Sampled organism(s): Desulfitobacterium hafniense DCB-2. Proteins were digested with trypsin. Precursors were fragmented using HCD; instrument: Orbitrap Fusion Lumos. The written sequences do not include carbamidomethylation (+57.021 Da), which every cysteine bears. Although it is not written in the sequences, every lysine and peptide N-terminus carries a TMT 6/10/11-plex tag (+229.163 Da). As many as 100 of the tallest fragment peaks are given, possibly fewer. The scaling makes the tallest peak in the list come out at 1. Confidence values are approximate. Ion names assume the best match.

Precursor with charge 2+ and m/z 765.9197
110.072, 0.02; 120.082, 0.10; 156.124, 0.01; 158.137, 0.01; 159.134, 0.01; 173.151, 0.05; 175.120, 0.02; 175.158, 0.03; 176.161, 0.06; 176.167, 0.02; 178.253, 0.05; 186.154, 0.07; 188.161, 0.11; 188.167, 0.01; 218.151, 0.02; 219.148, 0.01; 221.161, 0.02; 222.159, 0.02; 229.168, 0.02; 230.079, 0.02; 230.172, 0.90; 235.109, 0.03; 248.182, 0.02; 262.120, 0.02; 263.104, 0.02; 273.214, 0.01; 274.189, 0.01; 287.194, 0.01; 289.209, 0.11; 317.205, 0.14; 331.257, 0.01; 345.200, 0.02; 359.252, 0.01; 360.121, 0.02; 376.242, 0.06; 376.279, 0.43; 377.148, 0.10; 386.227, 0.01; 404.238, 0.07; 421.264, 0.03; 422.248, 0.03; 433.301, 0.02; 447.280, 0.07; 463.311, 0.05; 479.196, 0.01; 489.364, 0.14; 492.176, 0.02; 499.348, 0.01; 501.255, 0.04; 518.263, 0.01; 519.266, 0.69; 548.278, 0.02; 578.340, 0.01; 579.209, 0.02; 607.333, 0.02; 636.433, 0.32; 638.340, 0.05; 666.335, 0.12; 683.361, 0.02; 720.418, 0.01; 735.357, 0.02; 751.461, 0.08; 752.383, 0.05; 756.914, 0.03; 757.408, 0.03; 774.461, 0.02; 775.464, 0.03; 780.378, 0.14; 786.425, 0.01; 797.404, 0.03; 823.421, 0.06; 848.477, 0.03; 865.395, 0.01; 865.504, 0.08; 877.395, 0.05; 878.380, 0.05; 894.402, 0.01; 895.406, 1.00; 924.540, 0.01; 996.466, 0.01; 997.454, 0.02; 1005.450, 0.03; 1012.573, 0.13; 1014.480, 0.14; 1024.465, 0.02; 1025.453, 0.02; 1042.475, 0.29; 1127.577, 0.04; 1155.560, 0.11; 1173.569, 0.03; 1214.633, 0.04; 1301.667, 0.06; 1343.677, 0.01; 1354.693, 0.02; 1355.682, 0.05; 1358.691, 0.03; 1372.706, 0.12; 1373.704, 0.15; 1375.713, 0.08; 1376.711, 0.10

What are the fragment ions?
y1+ 376.28 | y2+ 489.36 | y3+ 636.43 | y4+ 751.46 | y5+ 865.50 | y6+ 1012.57 | y8+ 1214.63 | b1+ 317.21 | b2+ 404.24 | b3+ 519.27 | b4+ 666.34 | b5+ 780.38 | b6+ 895.41 | b7+ 1042.48 | b8+ 1155.56 | y1-NH3+ 359.25 | y5-NH3+ 848.48 | b2-H2O+ 386.23 | b3-H2O+ 501.26 | b6-H2O+ 877.40 | b6-NH3+ 878.38 | b7-H2O+ 1024.47 | b7-NH3+ 1025.45 | a1+ 289.21 | a2+ 376.24 | a4+ 638.34 | a5+ 752.38 | a7+ 1014.48 | parent-H2O++ 756.91 | parent-NH3++ 757.41 | internal ND 230.08 | internal DF-CO 235.11 | internal FN 262.12 | internal DF 263.10 | internal DFN 377.15 | internal DFND 492.18 | F immonium 120.08 | whole tag 230.17

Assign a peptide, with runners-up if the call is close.
* SSDFNDFIK (0.99)

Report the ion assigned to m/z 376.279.
The ion y1+ gives the peak at m/z 376.279; it corresponds to the last residue (K), charge 1+.

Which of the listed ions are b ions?
b1, b2, b3, b4, b5, b6, b7 and b8.